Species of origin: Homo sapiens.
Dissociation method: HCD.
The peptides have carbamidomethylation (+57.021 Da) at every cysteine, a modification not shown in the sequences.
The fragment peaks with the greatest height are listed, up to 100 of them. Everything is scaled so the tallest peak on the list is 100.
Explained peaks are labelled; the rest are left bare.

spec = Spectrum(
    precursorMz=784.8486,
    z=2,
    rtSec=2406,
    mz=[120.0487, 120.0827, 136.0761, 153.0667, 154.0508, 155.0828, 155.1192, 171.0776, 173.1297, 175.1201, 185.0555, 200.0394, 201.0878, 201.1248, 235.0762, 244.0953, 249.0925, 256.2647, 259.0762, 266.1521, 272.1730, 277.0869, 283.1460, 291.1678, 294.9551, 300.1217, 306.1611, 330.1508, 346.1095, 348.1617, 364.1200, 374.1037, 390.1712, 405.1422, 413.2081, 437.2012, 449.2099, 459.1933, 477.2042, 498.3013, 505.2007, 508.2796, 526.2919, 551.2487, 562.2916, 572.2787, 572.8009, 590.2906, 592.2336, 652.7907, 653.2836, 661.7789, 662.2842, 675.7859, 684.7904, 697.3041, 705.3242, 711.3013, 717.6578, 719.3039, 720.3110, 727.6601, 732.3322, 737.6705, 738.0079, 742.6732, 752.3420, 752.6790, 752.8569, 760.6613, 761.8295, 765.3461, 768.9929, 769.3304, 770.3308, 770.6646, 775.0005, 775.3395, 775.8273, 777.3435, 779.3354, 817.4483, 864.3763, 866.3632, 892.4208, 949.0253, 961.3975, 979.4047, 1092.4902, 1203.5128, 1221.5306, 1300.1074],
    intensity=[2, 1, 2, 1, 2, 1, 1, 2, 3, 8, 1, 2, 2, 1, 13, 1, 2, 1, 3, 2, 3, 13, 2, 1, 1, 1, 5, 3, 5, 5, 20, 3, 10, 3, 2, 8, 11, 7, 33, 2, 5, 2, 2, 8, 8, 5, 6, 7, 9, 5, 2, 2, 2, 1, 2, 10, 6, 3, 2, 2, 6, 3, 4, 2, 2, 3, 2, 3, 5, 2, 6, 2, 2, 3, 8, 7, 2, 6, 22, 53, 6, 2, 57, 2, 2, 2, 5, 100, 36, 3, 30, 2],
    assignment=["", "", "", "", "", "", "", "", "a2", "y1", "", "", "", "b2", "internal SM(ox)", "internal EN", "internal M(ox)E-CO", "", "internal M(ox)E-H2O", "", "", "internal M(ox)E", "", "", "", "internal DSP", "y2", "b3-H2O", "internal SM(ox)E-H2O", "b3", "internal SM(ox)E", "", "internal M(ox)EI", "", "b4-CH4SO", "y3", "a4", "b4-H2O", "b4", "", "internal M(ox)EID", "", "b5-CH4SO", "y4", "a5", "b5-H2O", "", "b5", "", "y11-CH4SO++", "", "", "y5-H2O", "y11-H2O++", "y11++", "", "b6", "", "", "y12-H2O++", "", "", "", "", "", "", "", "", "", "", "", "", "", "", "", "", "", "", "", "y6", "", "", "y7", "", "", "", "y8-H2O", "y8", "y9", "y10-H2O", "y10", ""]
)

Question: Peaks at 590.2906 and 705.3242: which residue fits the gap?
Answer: The gap equals 115.0336 and corresponds to aspartate (D), which has a residue mass of 115.0269.

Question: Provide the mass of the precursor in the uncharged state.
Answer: 1567.683 Da, which is the difference m/z − 1.00728 multiplied by 2.

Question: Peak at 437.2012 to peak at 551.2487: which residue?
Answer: A residue mass of 114.0429, that of asparagine (N), matches the observed gap of 114.0475.

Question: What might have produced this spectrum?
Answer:
* ISM(ox)EIDSPENMMR (99%)

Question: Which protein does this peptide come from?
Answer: Coiled-coil domain-containing protein 6 (CCDC6, Q16204), residues 248 to 260.

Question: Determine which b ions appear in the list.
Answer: b2, b3, b4, b5 and b6.